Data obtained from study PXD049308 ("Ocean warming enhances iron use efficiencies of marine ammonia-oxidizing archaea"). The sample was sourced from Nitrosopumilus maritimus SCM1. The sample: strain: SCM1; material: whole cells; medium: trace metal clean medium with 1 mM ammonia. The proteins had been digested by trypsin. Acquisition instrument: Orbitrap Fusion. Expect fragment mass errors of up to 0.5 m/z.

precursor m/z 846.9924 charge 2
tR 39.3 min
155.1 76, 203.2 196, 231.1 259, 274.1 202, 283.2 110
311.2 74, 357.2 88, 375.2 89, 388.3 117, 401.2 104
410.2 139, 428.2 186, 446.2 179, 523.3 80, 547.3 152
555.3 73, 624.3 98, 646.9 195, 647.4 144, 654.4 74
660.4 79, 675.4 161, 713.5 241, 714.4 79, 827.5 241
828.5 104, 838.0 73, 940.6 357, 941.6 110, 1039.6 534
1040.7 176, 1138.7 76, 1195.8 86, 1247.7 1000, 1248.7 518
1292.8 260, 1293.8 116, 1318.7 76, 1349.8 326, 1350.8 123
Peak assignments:
388.3 y3+
713.5 y6+
827.5 y7+
940.6 y8+
1039.6 y9+
1138.7 y10+
1195.8 y11+
1292.8 y12+
646.9 y12++
1349.8 y13+
675.4 y13++
231.1 b2+
401.2 b4+
555.3 b6+
654.4 b7+
203.2 a2+
838.0 p-H2O++
714.4 y6+ M+1
828.5 y7+ M+1
941.6 y8+ M+1
1040.7 y9+ M+1
1293.8 y12+ M+1
1350.8 y13+ M+1
Interpretation: VMIGPGVVINPEVLQK
Confidence in the match: firm
PTMs: none
Chemical formula: C77H133N19O21S
Calculated mass: 1691.9644 Da
Precursor error: +3.4 ppm
Share of listed intensity explained: 55%
Cleavages seen: 10 of 15
Organism: Nitrosopumilus maritimus